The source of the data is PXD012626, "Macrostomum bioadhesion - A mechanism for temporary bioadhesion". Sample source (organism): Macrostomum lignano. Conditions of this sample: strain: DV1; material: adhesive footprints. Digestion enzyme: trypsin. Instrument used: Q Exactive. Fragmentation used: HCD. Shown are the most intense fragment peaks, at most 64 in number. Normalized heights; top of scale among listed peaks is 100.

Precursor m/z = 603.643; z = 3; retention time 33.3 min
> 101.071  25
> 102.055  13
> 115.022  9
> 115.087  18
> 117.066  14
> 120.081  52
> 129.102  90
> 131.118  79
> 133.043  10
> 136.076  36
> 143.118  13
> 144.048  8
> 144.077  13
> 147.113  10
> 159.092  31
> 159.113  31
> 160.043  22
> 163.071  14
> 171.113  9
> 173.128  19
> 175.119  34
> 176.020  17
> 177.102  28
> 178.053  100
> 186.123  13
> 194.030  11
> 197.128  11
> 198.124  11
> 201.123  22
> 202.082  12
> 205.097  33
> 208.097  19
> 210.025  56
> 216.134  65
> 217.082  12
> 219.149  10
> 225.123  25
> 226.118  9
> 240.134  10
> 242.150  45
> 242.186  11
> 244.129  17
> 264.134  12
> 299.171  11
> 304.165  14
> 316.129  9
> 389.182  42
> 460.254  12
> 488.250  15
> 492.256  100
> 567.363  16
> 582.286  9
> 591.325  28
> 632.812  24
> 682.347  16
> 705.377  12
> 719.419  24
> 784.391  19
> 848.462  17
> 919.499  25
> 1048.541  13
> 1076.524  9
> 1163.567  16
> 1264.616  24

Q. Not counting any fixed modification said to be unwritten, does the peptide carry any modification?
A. No modification to report.

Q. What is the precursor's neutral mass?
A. Multiplying (m/z − 1.00728) by 3 gives a neutral mass of 1807.907 Da.

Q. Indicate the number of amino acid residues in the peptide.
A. Residue count: 16.

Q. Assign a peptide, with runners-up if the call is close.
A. LQGFVTDEAEKVPGYR
Est. probability: 99%
Also possible: none found

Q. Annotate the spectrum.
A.
m/z 101.071: imm. Q
m/z 102.055: imm. E
m/z 120.081: imm. F
m/z 136.076: imm. Y
m/z 175.119: y1
m/z 225.123: b2-NH3
m/z 242.150: b2
m/z 299.171: b3
m/z 304.165: internal-GFV
m/z 460.254: y8++
m/z 492.256: y4
m/z 582.286: y10++
m/z 591.325: y5
m/z 632.812: y11++
m/z 682.347: y12++
m/z 719.419: y6
m/z 784.391: y14++
m/z 848.462: y7
m/z 919.499: y8
m/z 1048.541: y9
m/z 1163.567: y10
m/z 1264.616: y11

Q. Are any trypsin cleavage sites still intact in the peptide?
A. Yes, 1; the enzyme did not cut after K11.

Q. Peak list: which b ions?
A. b2 and b3.